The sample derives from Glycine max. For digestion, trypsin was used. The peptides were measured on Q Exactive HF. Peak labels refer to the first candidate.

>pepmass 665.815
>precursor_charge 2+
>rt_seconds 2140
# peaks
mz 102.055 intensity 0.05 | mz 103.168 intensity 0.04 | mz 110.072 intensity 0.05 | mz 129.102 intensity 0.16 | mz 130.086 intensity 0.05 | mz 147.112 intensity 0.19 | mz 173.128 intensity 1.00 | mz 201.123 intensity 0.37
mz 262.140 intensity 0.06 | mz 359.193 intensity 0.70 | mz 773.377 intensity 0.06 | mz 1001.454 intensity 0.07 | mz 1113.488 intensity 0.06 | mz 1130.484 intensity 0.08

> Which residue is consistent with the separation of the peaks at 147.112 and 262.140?
The residue mass of aspartate (D) is 115.027, which matches the gap of 115.028.

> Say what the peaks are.
mz,ion
147.112,y(1)
262.140,y(2)
359.193,y(3)
773.377,y(7)
1001.454,y(9)
201.123,b(2)
129.102,y(1)-H2O
130.086,y(1)-NH3
1113.488,y(10)-NH3
173.128,a(2)
102.055,imm(E)

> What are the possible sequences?
* SLENNTQGQPDK 0.99

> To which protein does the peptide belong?
Malic enzyme (LOC100806545, I1KIF0), residues 82 to 93 (other genes whose proteins hold it: 1).

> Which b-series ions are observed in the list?
b2.